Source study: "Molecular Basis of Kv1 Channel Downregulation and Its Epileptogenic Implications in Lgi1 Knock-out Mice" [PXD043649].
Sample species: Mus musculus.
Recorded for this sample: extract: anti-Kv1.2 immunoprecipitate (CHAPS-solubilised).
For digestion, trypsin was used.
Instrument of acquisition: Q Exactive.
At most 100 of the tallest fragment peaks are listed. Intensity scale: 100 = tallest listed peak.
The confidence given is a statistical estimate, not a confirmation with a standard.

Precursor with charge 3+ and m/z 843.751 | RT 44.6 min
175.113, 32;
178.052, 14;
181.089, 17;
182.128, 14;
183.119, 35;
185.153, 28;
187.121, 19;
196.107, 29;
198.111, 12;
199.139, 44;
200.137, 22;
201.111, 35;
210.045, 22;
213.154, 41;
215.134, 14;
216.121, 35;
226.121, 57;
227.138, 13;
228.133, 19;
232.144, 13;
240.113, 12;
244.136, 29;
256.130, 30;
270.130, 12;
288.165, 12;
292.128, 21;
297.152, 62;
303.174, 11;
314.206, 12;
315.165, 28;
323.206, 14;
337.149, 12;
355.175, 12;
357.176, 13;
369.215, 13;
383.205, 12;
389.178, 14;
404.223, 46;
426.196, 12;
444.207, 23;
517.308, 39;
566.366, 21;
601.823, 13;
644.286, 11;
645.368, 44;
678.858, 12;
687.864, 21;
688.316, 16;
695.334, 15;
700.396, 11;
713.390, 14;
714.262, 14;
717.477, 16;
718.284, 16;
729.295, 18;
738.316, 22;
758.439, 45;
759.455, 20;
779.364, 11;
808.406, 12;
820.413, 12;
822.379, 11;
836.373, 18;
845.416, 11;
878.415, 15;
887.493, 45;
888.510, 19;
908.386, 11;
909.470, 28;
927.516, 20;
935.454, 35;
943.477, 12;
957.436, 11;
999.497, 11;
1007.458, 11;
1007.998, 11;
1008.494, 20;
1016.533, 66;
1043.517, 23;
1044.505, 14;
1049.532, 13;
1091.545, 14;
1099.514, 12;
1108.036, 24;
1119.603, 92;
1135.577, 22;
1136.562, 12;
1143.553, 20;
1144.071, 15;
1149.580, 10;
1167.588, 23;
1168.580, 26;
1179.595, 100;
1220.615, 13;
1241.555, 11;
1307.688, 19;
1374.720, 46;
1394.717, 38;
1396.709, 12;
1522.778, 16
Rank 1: [+27.9949]-SKAEAESLYQSKYEELQITAGR
How sure: 60%
Alternative assignments: SK[+27.9949]AEAESLYQSKYEELQITAGR, probability 25%
The site of the modification is ambiguous.
Protein: Keratin, type II cytoskeletal 1 (KRT1, P04264)
Position in protein: 365-386
Protein's organism: Homo sapiens
Measured neutral mass: 2528.231 Da
Annotation for the first candidate: b2-H2O+ (226.121), y2+ (232.144), b3-H2O+ (297.152), y3+ (303.174), b3+ (315.165), y4+ (404.223), b4-H2O+ (426.196), b4+ (444.207), y5+ (517.308), b6+ (644.286), y6+ (645.368), y7+ (758.439), y8+ (887.493), y16++ (943.477), y9-NH3+ (999.497), b9+ (1007.458), y17++ (1007.998), y17++ M+1 (1008.494), y9+ (1016.533), y18++ (1043.517), y19-NH3++ (1099.514), y19++ (1108.036), y20++ (1143.553), b20++ (1149.580), y10+ (1179.595), y11+ (1307.688), y12+ (1394.717), y13+ (1522.778)